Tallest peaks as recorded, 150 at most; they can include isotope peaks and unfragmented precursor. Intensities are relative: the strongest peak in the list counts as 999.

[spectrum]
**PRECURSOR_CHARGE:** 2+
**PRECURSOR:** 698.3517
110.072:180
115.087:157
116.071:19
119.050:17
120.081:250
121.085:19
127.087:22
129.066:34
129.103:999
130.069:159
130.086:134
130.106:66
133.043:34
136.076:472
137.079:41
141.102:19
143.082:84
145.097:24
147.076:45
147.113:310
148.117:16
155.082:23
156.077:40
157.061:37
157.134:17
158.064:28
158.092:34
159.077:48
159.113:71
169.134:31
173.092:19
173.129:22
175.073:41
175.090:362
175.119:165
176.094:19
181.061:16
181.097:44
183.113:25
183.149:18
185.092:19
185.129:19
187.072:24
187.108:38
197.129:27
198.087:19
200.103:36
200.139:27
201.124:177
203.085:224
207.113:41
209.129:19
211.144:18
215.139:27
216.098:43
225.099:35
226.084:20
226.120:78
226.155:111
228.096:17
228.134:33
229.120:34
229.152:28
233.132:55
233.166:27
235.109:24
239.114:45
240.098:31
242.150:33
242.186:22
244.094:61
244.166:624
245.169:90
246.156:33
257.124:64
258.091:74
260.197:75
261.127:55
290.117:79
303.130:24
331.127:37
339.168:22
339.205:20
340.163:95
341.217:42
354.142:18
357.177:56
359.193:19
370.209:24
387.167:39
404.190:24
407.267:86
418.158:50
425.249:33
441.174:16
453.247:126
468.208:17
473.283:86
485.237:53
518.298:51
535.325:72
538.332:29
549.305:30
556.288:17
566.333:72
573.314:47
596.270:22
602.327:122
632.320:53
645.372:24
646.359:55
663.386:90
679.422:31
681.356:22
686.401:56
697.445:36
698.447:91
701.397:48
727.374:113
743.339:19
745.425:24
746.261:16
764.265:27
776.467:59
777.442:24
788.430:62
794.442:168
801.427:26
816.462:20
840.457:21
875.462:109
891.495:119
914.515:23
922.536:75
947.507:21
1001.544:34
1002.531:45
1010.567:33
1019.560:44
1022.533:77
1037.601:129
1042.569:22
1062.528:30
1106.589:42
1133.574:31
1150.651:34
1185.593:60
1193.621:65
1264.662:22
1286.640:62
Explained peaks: 147.113 -> y1 +K, 260.197 -> y2 +I, 407.267 -> y3 +F, 535.325 -> y4 +Q, 663.386 -> y5 +Q, 776.467 -> y6 +I, 891.495 -> y7 +D, 1019.560 -> y8 +Q, 1106.589 -> y9 +S, 1193.621 -> y10 +S, 1264.662 -> y11 +A, 203.085 -> b2 +MA, 290.117 -> b3 +S, 129.103 -> y1-H2O, 130.086 -> y1-NH3, 242.186 -> y2-H2O, 518.298 -> y4-NH3, 646.359 -> y5-NH3, 1001.544 -> y8-H2O, 1002.531 -> y8-NH3, 175.090 -> a2, 303.130 -> int. SSQ, 331.127 -> int. SQD, 357.177 -> int. QDI, 370.209 -> int. IQQ, 404.190 -> int. QQF, 418.158 -> int. SSQD, 485.237 -> int. QDIQ, 120.081 -> imm F, 121.085 -> imm F M+1, 130.106 -> y1-H2O M+1, 148.117 -> y1 M+1, 176.094 -> a2 M+1
Potential peptides:
1) MASSQDIQQFIK (99%)
Formula: C60H98N16O20S | Theoretical neutral mass: 1394.6864 Da | Error: +1.8 ppm | Backbone bonds with an ion: 11 of 11 | Source protein: Glutaredoxin-2, mitochondrial (LOC118272111, A0A2H1WWC3) | Organism: Spodoptera frugiperda | Neutral mass: 1394.689 Da

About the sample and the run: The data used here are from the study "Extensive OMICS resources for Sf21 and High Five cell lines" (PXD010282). The study covers Spodoptera frugiperda and Trichoplusia ni. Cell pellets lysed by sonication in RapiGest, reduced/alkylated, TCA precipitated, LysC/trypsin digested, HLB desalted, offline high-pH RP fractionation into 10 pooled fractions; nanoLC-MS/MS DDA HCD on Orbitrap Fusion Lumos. Sample details: strain: Sf21; material: cells; extract: tryptic peptides, high pH reversed-phase prefractionated; method: MaxQuant Andromeda peak list, HCD FTMS. The peptides result from digestion with trypsin. Processing: isotope clusters collapsed and converted to charge 1; other peaks left as measured.